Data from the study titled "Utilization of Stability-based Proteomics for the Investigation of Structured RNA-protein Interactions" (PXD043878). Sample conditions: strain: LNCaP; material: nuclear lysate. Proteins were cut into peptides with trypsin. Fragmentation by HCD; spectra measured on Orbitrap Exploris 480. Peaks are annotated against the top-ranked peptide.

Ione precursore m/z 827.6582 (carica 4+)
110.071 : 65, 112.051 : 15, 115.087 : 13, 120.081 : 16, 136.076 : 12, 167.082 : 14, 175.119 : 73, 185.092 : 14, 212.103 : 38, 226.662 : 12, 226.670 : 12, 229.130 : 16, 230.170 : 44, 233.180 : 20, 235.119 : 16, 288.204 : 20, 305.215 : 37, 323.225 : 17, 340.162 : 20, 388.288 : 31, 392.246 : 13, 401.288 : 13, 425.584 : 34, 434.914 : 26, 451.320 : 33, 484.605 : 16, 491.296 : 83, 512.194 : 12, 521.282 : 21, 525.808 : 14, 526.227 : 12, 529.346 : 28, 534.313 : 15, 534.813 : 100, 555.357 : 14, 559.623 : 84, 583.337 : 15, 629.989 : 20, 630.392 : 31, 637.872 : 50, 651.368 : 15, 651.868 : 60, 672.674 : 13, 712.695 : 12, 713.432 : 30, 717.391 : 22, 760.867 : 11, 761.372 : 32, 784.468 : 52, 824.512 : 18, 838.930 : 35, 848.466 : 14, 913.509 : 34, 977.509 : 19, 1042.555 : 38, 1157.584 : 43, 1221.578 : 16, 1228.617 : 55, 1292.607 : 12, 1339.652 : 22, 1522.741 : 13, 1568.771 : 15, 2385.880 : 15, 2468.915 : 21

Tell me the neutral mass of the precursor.
Using (m/z − 1.00728) × 4, the mass is 3306.604 Da.

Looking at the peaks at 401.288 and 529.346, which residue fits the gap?
The residue mass of glutamine (Q) is 128.059, which matches the gap of 128.058.

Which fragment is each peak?
y1 (175.119), y2 (288.204), y3 (401.288), y4 (529.346), y5 (630.392), y7 (848.466), y8 (977.509), y10 (1221.578), y11 (1292.607), b3^2 (491.296), b4^2 (534.813), b5^2 (583.337), b6^2 (651.868), b6^3 (434.914), b7^2 (717.391), b8^3 (521.282), b9^2 (838.930), b9^3 (559.623), b11^3 (629.989), b12^3 (672.674), y6-CH4SO (713.432), y7-CH4SO (784.468), y8-CH4SO (913.509), y9-CH4SO (1042.555), y10-CH4SO (1157.584), y11-CH4SO (1228.617), b4-H2O^2 (525.808), int(SP-H2O) (167.082), int(SP) (185.092), int(PN) (212.103), int(PH) (235.119), int(PNQ) (340.162), int(HMQD) (512.194), int(PNQAD) (526.227), immonium H (110.071), intact tag (305.215)

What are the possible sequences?
[+304.2071]-EK[+304.2071]DSPHMQDPNQADEEAM[+15.9949]TQIIR, secure

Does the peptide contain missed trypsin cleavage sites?
1 found, after K2.

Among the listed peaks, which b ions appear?
b3, b4, b5, b6, b7, b8, b9, b11 and b12.

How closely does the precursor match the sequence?
Against the calculated m/z of 827.6599, the error is -2.1 ppm.